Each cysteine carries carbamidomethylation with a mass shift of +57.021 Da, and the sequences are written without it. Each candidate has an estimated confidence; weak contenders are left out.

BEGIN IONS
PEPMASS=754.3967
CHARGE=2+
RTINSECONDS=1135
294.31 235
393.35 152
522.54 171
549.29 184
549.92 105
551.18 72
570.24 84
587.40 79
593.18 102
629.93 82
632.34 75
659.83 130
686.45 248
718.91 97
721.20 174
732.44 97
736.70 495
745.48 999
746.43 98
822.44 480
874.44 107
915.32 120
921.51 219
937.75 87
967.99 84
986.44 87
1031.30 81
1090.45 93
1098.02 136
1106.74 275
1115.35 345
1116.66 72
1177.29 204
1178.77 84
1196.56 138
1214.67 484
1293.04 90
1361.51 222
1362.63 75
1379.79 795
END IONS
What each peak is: precursor-H2O++ at 745.48, y13 at 1379.79, b12 at 1214.67, y7 at 822.44, b11 at 1115.35, y10 at 1106.74, b7 at 686.45, y2 at 294.31, b13 at 1361.51, y8 at 921.51, y6 at 721.20, y4 at 522.54, y3 at 393.35, b12-H2O at 1196.56, b9 at 915.32, y5 at 593.18, b10 at 986.44, b6-NH3 at 570.24, b6 at 587.40
Possible identities:
- KSDAGQVTQAEVFK: 0.99
PTMs: none; Precursor mass error: +7.3 ppm; Bond coverage: 10 of 13; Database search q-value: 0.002; From protein: Foldase protein PrsA 2 (prsA2, Q88T16); Residues the ladder does not order: S2-A4, G5-Q6

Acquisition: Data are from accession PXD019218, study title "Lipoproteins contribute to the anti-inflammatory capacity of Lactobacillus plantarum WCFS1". Sample from Lactiplantibacillus plantarum WCFS1. The sample: strain: WCFS1; material: culture supernatant proteins; medium: chemically defined medium; extract: TCA precipitation, SDS-PAGE gel slices; genotype: lgt deletion mutant; fraction: gel slice 5. Proteolysis: trypsin. MS/MS on LTQ Orbitrap, fragmentation by CID. Low-resolution MS/MS; allow 0.5 m/z on fragment masses.